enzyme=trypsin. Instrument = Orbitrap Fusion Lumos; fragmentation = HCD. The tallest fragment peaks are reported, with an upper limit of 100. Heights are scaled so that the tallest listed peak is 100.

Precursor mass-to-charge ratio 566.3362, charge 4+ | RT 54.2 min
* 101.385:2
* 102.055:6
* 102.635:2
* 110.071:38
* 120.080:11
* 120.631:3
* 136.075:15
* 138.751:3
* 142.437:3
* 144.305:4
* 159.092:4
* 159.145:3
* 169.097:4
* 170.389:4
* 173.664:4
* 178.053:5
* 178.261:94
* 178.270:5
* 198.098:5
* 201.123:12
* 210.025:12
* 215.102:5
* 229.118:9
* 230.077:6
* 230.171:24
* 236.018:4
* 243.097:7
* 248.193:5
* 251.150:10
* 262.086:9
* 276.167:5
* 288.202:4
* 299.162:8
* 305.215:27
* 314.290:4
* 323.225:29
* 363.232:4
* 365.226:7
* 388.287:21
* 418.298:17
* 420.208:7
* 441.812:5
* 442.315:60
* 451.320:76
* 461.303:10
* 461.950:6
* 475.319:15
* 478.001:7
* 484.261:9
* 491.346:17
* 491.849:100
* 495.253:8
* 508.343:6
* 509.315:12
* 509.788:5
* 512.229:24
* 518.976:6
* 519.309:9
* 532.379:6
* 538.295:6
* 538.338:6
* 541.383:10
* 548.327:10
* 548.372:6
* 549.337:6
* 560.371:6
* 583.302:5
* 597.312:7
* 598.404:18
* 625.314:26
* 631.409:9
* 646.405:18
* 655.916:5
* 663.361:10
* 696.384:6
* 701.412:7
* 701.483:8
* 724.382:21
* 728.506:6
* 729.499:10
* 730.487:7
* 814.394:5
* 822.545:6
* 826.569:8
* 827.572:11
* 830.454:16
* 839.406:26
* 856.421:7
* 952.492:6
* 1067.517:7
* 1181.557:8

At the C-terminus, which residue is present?
K, lysine.

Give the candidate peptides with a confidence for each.
#1 LHNM[Oxidation]IVDLDNVVK[TMTpro]K[TMTpro] (confidence 98%)

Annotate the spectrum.
110.071 imm. H, 251.150 b2, 305.215 tag ion, 420.208 b7++, 442.315 y2++, 451.320 y1, 491.849 y3++, 512.229 b4, 541.383 y4++, 598.404 y5++, 625.314 b5, 655.916 y6++, 696.384 a6, 724.382 b6, 839.406 b7, 952.492 b8, 1067.517 b9, 1181.557 b10